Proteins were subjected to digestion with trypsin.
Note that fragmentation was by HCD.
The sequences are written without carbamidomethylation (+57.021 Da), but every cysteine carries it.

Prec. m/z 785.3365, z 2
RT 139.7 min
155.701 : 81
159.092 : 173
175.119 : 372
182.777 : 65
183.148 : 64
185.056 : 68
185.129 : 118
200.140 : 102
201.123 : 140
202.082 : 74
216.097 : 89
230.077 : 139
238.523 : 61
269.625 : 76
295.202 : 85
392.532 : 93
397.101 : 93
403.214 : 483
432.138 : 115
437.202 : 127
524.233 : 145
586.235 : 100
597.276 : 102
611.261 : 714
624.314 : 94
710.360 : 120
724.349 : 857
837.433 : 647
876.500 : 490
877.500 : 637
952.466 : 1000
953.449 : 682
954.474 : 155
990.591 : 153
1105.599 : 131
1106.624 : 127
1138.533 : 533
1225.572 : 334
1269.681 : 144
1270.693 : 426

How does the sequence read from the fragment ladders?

The 2+ precursor ion, m/z 785.3365, has neutral mass 1568.658 Da.

Series: y; read from: C-terminus; start: water plus a proton (19.018):
y1 175.119: +156.101 = R
y3 437.202: +262.083 = a mass that would fit D + F, or M + M
y4 524.233: +87.031 = S
y5 611.261: +87.028 = S
y6 724.349: +113.088 = L/I
y7 837.433: +113.084 = L/I
y8 952.466: +115.033 = D
y9 1138.533: +186.067 = W
y10 1225.572: +87.039 = S
Delta mass, final y ion to intact peptide (MH+): 344.09 = a gap, not read here

b ladder from the N-terminus, baseline proton = 1.007:
b2 230.077: +229.070 = a mass that would fit D + N
b4 432.138: +202.061 = a mass that would fit A + M, or D + S

Joining the ladders at b 230.077 and y 1225.572: 115.02 = D

Partial sequence: [gap 229.070]DSWDLLSS[gap 262.083]R. L is written for L/I.

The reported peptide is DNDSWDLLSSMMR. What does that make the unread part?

Gap 229.070 -> DN (229.070)
Gap 262.083 -> MM (262.081)
Peptide mass: 1568.660 Da (calculated).

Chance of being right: 99%
Annotated peaks: y1 +R at 175.119 | y3 +MM at 437.202 | y4 +S at 524.233 | y5 +S at 611.261 | y6 +L at 724.349 | y7 +L at 837.433 | y8 +D at 952.466 | y9 +W at 1138.533 | y10 +S at 1225.572 | b2 +DN at 230.077 | b4 +DS at 432.138 | a2 at 202.082 | int LS at 201.123 | Imm-W at 159.092